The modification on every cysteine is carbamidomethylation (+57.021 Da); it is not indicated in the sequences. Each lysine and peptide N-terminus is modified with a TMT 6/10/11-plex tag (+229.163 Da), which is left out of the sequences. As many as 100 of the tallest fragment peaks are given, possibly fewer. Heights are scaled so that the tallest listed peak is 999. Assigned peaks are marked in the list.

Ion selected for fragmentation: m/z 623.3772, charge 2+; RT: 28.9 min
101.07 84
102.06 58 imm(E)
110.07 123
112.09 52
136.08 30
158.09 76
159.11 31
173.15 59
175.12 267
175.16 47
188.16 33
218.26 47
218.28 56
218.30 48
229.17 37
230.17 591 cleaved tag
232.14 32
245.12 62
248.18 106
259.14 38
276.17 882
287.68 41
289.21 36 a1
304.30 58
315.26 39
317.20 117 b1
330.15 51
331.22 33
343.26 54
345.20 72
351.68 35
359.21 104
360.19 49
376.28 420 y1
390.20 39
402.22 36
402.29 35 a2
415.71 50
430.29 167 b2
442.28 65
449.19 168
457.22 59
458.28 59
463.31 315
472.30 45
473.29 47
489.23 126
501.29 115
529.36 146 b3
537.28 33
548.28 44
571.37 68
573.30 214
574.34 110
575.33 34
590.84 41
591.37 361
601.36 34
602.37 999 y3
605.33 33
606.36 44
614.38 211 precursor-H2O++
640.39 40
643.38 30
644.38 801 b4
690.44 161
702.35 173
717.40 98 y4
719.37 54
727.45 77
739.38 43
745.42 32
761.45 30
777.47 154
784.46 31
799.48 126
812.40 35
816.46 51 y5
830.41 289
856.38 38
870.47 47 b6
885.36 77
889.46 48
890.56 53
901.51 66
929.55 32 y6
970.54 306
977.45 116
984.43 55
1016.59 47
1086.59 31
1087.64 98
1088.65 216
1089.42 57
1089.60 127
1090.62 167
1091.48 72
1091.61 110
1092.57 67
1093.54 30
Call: SLVDPEK (confidence 0.90)
Mods: only the fixed ones | Chemical formula: C50[13C]8H98N10[15N]2O17 | Precursor error: +1.3 ppm | Bonds covered: 5 of 6 | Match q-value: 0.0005 | Precursor neutral mass: 1244.740 Da

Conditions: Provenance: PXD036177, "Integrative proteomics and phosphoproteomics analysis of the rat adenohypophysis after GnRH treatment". The sample was sourced from Rattus norvegicus. Recorded for this sample: material: adenohypophysis; multiplexed conditions: negative control and GnRH (gonadorelin) treated. Peptides were generated by digestion with trypsin. Data were collected with HCD fragmentation on Q Exactive HF.